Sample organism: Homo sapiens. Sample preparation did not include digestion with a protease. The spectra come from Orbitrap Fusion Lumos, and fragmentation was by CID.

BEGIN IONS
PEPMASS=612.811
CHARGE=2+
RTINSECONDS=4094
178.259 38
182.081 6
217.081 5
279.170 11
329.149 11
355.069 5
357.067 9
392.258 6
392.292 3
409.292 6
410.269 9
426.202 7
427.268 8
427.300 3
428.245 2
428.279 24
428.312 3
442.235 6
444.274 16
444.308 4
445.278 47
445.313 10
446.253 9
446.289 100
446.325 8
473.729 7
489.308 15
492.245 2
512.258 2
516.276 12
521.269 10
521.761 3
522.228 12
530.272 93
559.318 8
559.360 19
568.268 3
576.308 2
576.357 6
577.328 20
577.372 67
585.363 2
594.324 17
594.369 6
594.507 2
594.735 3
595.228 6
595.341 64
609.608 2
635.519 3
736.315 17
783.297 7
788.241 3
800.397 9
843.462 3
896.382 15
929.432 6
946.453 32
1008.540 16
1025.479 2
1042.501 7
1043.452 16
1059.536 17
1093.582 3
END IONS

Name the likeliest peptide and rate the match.
SEFKDEPLLF, secure

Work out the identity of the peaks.
217.081 (b2), 279.170 (y2), 392.258 (y3), 473.729 (b8(2+)), 489.308 (y4), 492.245 (b4), 521.269 (b9-H2O(2+)), 521.761 (b9-NH3(2+)), 530.272 (b9(2+)), 736.315 (b6), 843.462 (y7-H2O), 929.432 (b8-NH3), 946.453 (b8), 1008.540 (y8), 1042.501 (b9-NH3), 1059.536 (b9)